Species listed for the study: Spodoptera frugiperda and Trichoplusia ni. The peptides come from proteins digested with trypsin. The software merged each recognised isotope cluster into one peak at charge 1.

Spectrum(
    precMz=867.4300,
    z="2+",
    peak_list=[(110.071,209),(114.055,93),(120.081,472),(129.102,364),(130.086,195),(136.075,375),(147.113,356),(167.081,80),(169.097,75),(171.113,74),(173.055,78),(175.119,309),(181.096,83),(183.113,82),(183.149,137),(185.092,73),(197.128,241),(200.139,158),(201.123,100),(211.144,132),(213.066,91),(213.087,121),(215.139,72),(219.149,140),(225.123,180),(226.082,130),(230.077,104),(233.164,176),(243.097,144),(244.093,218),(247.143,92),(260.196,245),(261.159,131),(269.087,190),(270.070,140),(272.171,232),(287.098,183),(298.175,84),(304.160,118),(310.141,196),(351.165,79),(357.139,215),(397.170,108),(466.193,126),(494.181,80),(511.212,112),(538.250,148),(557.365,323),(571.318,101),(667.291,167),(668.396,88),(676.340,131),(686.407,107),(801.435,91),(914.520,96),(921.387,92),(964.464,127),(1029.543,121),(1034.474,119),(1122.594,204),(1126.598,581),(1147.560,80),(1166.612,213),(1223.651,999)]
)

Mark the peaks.
129.102 y1-H2O; 130.086 y1-NH3; 147.113 y1; 197.128 a2; 225.123 b2; 260.196 y2; 287.098 int GDN; 298.175 int PTV; 310.141 int PPD; 397.170 b4; 511.212 b5; 538.250 int PPDLD; 557.365 y5; 667.291 int PPDLDE; 668.396 y6-H2O; 686.407 y6; 801.435 y7; 914.520 y8; 1029.543 y9; 1126.598 y10; 1223.651 y11

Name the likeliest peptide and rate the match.
[Gln->pyro-Glu]-QLGDNPPDLDEPTVLK, 99%

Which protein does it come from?
Phosphoribosylformylglycinamidine synthase (LOC118281765, A0A9R0E1J0, Spodoptera frugiperda), residues 881 to 896 (shared; other genes: 1).

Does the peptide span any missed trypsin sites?
No.